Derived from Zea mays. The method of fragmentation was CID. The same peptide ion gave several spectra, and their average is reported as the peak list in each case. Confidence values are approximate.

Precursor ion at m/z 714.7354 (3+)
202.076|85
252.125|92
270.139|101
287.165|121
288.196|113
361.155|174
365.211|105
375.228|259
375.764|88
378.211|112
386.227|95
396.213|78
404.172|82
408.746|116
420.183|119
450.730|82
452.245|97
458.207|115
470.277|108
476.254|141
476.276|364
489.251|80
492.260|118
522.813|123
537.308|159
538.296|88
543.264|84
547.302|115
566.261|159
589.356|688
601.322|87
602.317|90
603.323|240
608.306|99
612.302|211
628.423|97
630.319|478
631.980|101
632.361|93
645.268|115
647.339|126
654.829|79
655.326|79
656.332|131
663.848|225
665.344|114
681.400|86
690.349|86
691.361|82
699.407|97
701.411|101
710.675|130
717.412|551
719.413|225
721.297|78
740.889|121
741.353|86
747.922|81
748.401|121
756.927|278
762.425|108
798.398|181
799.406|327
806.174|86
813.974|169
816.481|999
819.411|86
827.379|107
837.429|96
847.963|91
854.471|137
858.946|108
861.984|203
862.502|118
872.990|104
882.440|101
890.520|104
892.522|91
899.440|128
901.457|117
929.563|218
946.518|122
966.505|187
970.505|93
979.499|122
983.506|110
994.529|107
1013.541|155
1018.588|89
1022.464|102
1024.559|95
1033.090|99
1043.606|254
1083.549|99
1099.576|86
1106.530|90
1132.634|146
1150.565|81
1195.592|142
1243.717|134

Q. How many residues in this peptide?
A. 20 residues long.

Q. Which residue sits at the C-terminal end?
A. R, that is, arginine.

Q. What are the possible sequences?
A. SFQGPLPATLSNLVQLTSLR
How sure: 99%

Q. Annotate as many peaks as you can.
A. internal SN 202.076 | internal PAT 270.139 | y2 288.196 | internal GPLP 365.211 | y3 375.228 | internal QGPL 396.213 | y7 2+ 408.746 | b4 420.183 | y4 476.276 | y5 589.356 | a6 602.317 | b6-H2O 612.302 | b6 630.319 | y6-H2O 699.407 | y6 717.412 | y14-H2O 2+ 747.922 | y14-NH3 2+ 748.401 | y14 2+ 756.927 | b8 798.398 | y7 816.481 | y16 2+ 861.984 | b9-NH3 882.440 | y17 2+ 890.520 | b9 899.440 | y8 929.563 | b10-H2O 994.529 | y9 1043.606 | b11 1099.576 | b12-H2O 1195.592 | y11 1243.717

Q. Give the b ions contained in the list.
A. b4, b6, b8, b9 and b11.

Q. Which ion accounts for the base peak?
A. m/z 816.481: y7, the last 7 residues (VQLTSLR), charge 1+.